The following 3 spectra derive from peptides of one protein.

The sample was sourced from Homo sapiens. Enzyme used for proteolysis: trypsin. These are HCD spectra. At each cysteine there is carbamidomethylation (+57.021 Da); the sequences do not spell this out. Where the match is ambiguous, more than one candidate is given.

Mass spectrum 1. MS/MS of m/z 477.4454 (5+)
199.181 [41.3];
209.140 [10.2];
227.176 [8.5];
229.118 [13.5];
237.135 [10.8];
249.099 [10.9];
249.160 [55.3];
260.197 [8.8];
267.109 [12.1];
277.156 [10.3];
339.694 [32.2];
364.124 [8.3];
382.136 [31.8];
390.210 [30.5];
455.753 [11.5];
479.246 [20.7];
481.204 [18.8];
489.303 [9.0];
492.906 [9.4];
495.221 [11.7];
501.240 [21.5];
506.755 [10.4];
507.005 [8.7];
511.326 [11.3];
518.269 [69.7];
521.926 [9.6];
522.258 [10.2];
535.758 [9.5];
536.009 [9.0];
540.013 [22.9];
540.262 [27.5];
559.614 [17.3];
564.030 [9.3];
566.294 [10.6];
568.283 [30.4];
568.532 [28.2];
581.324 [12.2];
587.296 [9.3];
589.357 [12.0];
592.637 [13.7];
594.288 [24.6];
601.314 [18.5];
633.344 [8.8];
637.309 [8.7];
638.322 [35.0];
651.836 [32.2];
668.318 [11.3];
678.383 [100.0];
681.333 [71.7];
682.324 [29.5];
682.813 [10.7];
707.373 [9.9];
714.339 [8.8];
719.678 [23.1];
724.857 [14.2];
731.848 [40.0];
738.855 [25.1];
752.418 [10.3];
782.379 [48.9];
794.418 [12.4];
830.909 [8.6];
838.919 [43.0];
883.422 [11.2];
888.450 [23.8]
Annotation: y3 at 390.210 | y4 at 518.269 | y5 at 681.333 | y6 at 794.418 | y9^2 at 601.314 | y10^2 at 651.836 | y11^2 at 731.848 | y12^2 at 782.379 | y12^3 at 521.926 | y13^2 at 838.919 | y13^3 at 559.614 | y14^2 at 888.450 | y14^3 at 592.637 | y15^3 at 638.322 | y17^3 at 719.678 | b2 at 227.176 | b6 at 707.373 | y4-NH3 at 501.240 | a2 at 199.181 | HV-CO internal at 209.140 | LD internal at 229.118 | HV internal at 237.135 | EH-H2O internal at 249.099 | LY-CO internal at 249.160 | EH internal at 267.109 | LY internal at 277.156 | DEH-H2O internal at 364.124 | DEH internal at 382.136 | DEHV internal at 481.204 | LDEH internal at 495.221 | y12^3 13C at 522.258
Possible peptides:
1. LLDEHVLTCTNRHLYQNTR, 0.99

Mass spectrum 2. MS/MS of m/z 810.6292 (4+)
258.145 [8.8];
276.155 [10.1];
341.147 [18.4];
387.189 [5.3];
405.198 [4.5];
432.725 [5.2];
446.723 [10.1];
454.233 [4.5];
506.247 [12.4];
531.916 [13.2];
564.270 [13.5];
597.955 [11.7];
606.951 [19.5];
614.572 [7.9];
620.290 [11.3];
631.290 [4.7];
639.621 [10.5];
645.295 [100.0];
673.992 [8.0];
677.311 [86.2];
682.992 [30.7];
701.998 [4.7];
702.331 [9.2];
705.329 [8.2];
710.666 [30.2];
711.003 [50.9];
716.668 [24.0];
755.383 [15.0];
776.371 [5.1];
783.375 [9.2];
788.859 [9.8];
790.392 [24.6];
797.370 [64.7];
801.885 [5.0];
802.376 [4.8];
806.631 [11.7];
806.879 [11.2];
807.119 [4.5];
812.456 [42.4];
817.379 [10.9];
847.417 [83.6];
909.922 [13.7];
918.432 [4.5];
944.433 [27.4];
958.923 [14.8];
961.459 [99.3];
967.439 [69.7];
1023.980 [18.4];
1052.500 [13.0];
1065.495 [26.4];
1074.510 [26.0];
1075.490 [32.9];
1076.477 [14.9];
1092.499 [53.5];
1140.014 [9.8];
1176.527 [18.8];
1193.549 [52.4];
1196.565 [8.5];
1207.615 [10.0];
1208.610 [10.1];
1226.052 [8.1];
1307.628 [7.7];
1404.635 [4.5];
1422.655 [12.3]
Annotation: y2 at 276.155 | y3 at 405.198 | y4 at 506.247 | y5 at 620.290 | y6 at 677.311 | y7 at 790.392 | y8 at 847.417 | y9 at 961.459 | y10 at 1092.499 | y11 at 1193.549 | b6 at 755.383 | b7^2 at 446.723 | b13^2 at 797.370 | b13^3 at 531.916 | b14^3 at 564.270 | b15^2 at 909.922 | b15^3 at 606.951 | b16^2 at 967.439 | b16^3 at 645.295 | b17^2 at 1023.980 | b17^3 at 682.992 | b18^2 at 1074.510 | b18^3 at 716.668 | b19^2 at 1140.014 | b21^3 at 817.379 | y2-H2O at 258.145 | y3-H2O at 387.189 | y9-NH3 at 944.433 | y11-NH3 at 1176.527 | y13-NH3 at 1404.635 | y13-H2O^2 at 702.331 | b13-NH3^2 at 788.859 | b16-NH3^2 at 958.923 | b18-H2O^2 at 1065.495 | PQD internal at 341.147 | PQDL internal at 454.233
Possible peptides:
1. [+43.0058]-GRQLQEHAQRCGEPQDLTMNGLGNTEEK, 0.99

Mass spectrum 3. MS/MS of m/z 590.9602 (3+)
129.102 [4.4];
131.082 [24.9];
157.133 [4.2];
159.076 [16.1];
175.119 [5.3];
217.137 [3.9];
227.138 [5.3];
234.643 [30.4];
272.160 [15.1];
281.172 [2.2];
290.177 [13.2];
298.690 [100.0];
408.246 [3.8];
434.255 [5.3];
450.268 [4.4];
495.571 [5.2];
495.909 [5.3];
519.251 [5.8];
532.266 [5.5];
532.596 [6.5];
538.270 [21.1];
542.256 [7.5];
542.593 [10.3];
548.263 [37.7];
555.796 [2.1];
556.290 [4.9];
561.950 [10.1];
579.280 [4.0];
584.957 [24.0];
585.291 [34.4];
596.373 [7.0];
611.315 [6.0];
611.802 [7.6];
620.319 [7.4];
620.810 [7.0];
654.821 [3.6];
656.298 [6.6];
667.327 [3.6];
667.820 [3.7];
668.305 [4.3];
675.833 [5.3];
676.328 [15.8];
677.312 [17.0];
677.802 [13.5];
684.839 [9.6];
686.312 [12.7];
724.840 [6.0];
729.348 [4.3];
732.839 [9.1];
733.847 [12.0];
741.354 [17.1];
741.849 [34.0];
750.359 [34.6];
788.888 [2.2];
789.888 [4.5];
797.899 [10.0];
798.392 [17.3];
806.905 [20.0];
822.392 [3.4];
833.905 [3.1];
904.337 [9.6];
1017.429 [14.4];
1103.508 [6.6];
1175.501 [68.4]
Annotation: y4 at 596.373 | y4^2 at 298.690 | y6^2 at 434.255 | y8^2 at 555.796 | y9^2 at 620.319 | y10^2 at 684.839 | y11^2 at 750.359 | y12^2 at 806.905 | y12^3 at 538.270 | y13^3 at 561.950 | b2 at 159.076 | b3 at 272.160 | b10 at 1175.501 | y1-H2O at 129.102 | y4-NH3^2 at 290.177 | y9-H2O^2 at 611.315 | y9-NH3^2 at 611.802 | y10-H2O^2 at 675.833 | y10-NH3^2 at 676.328 | y11-H2O^2 at 741.354 | y11-NH3^2 at 741.849 | y12-H2O^2 at 797.899 | y12-NH3^2 at 798.392 | y13-NH3^2 at 833.905 | a2 at 131.082 | p-H2O^3 at 584.957 | p-NH3^3 at 585.291 | HRR internal at 450.268
Possible peptides:
1. SAIMEENERDHRRK, 0.99

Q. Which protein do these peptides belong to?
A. Zinc finger and BTB domain-containing protein 1 (ZBTB1, Q9Y2K1).

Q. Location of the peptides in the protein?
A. LLDEHVLTCTNRHLYQNTR (230-248), GRQLQEHAQRCGEPQDLTMNGLGNTEEK (460-487), SAIMEENERDHRRK (564-577).

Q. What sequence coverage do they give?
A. 9% coverage, from 61 of 713 residues.